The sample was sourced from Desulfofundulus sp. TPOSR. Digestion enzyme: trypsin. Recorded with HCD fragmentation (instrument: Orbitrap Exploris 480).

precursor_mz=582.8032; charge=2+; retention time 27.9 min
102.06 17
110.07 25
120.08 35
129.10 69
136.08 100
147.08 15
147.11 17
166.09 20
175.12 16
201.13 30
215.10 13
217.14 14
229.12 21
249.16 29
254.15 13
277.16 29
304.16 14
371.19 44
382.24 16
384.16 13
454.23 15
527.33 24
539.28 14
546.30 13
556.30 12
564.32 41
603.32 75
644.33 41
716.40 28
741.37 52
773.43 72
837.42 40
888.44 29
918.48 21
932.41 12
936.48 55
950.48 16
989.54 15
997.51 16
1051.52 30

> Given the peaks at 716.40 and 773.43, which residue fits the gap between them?
Measured gap 57.03 versus residue mass 57.02: a match to glycine (G).

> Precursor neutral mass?
In daltons, 1163.592, from (m/z − 1.00728) × 2.

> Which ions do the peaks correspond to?
175.12 -> y1, 304.16 -> y2, 546.30 -> y4, 603.32 -> y5, 716.40 -> y6, 773.43 -> y7, 936.48 -> y8, 1051.52 -> y9, 229.12 -> b2, 918.48 -> y8-H2O, 201.13 -> a2, 102.06 -> immonium E, 136.08 -> immonium Y

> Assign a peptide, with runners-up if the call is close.
  LDYGLGLEER: 99%

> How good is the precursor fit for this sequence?
The calculated m/z is 582.7984, so the error is +8.2 ppm.

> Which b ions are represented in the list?
b2.

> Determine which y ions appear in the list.
y1, y2, y4, y5, y6, y7, y8 and y9.